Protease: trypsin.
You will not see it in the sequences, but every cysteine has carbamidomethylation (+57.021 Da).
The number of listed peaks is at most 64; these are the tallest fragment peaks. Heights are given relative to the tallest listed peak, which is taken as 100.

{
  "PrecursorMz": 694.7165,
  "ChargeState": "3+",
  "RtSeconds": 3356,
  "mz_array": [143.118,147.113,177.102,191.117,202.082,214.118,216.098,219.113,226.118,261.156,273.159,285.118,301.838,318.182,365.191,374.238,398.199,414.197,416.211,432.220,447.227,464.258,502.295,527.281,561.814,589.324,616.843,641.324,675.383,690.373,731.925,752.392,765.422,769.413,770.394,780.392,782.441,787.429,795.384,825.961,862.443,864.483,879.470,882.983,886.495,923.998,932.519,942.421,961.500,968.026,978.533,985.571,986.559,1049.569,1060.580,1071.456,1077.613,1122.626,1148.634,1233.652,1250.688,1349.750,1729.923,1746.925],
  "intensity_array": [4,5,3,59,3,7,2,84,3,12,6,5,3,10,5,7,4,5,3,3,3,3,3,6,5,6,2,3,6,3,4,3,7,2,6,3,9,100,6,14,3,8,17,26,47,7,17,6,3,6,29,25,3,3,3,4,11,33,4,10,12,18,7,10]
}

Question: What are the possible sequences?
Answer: FAVNSTIVQHVVPTSQLNK 99%

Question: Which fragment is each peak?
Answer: 147.11 y1, 261.16 y2, 374.24 y3, 502.30 y4, 589.32 y5, 690.37 y6, 787.43 y7, 886.50 y8, 985.57 y9, 1122.63 y10, 561.81 y10^2, 1250.69 y11, 1349.75 y12, 675.38 y12^2, 731.93 y13^2, 782.44 y14^2, 825.96 y15^2, 882.98 y16^2, 932.52 y17^2, 968.03 y18^2, 219.11 b2, 318.18 b3, 432.22 b4, 769.41 y7-18, 770.39 y7-17, 1233.65 y11-17, 616.84 y11-18^2, 1746.93 y16-18, 924.00 y17-17^2, 191.12 a2, 202.08 int. NS, 214.12 int. VN, 216.10 int. SQ, 365.19 int. VQH, 414.20 int. PTSQ, 416.21 int. NSTI, 464.26 int. VQHV, 527.28 int. PTSQL, 641.32 int. PTSQLN